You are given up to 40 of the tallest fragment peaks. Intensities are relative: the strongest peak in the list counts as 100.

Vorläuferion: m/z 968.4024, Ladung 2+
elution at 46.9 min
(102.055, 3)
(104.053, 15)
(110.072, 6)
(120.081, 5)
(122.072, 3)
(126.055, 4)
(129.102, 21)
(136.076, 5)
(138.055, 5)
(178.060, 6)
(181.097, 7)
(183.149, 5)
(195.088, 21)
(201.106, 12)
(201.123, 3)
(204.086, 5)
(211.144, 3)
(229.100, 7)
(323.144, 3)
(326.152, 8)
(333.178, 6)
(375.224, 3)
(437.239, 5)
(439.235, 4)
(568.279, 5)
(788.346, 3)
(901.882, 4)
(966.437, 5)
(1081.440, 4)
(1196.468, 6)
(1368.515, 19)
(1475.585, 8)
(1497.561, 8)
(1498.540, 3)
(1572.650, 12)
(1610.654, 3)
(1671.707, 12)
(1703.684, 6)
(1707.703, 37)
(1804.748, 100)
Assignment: MPPLEGDDDTSRMEEVD
Probability: 0.99
Other candidates: none found
Modifications: none; Formula: C77H122N20O34S2; Calculated mass: 1934.7874 Da; Mass error: +1.5 ppm; Backbone bonds with an ion: 9 of 16; Observed mass: 1934.790 Da; Order taken from the database: G6-D7, D9-E15
Peak annotations:
102.06	imm. E
104.05	imm. M
183.15	int(PL-28)
201.11	a2
211.14	int(PL)
229.10	b2
326.15	b3
437.24	int(PPLE)
439.24	b4
568.28	b5
901.88	b16^2
1081.44	y9
1196.47	y10
1368.52	y12
1497.56	y13
1610.65	y14
1703.68	b15
1707.70	y15
1804.75	y16

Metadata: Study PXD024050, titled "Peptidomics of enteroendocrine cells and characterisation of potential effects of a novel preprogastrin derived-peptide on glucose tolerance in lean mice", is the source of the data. Sample species: Mus musculus. The peptides were analyzed without enzymatic digestion. These spectra were measured on Q Exactive.